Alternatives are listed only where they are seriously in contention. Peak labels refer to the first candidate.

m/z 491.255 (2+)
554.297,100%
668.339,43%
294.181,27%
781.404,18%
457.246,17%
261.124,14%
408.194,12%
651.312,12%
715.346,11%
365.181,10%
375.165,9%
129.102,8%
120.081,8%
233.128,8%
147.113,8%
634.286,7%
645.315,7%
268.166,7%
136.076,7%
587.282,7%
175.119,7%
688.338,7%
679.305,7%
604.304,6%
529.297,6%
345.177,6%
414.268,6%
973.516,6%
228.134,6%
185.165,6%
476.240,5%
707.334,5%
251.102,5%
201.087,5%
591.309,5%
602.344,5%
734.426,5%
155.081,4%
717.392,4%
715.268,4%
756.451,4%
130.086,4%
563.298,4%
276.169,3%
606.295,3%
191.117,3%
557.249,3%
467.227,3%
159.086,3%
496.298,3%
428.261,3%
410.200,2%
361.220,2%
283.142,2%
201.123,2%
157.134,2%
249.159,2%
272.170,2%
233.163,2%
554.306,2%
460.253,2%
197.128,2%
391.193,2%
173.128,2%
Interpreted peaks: 147.113 = y1, 294.181 = y2, 457.246 = y3, 554.297 = y4, 668.339 = y5, 201.087 = b2, 129.102 = y1-H2O, 130.086 = y1-NH3, 276.169 = y2-H2O, 651.312 = y5-NH3, 410.200 = b4-H2O, 228.134 = int. IN, 233.128 = int. PY-CO, 261.124 = int. PY, 375.165 = int. NPY, 408.194 = int. PYF, 120.081 = imm. F, 136.076 = imm. Y
Proposed sequence: EAINPYFK (99%)
Elemental formula: C47H68N10O13
Cleavages seen: 6 of 7
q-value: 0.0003
From protein: Uncharacterized protein (CHLRE_06g298350v5, A8IP37)
Residues: 112-119
Organism: Chlamydomonas reinhardtii
Observed mass: 980.495 Da
Stretches of unproven order: E1-A2

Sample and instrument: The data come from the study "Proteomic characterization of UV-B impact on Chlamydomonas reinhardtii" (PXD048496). This one is from Chlamydomonas reinhardtii. Sample details: material: cells, membrane-enriched pellet; treatment: control (UV-B blocked); time: 16 h; medium: High Salt Medium. Enzyme used for proteolysis: trypsin. For these measurements the instrument was Q Exactive HF.